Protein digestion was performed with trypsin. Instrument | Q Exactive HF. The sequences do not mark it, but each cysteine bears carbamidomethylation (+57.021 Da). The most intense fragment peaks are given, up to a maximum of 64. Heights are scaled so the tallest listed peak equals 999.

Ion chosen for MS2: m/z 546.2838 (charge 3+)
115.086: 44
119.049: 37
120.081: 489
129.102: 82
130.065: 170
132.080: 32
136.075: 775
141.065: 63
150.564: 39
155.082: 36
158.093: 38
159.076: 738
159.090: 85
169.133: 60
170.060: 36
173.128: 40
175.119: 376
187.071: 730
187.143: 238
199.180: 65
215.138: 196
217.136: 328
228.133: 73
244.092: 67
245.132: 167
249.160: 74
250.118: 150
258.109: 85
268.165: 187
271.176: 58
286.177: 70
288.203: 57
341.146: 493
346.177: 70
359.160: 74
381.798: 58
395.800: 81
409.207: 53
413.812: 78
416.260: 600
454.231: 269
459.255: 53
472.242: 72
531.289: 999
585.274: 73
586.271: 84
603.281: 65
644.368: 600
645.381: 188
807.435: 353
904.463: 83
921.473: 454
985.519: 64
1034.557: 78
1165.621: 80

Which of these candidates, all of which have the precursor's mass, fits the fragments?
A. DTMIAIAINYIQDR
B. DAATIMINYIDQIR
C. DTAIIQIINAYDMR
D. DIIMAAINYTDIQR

B, that is, DAATIMINYIDQIR.

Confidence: 99%
Interpreted peaks:
- imm Y, 136.08
- y1-NH3, 158.09
- a2, 159.08
- y1, 175.12
- b2, 187.07
- int TI-CO, 187.14
- int TI, 215.14
- int IM-CO, 217.14
- int IN, 228.13
- int DQ, 244.09
- int IM, 245.13
- b3, 258.11
- int ATI-H2O, 268.17
- y2-NH3, 271.18
- int ATI, 286.18
- y2, 288.20
- b4-H2O, 341.15
- int TIM, 346.18
- b4, 359.16
- y3, 416.26
- b5-H2O, 454.23
- b5, 472.24
- y4, 531.29
- b6-H2O, 585.27
- b6, 603.28
- y5, 644.37
- y6, 807.44
- y7-NH3, 904.46
- y7, 921.47
- y8, 1034.56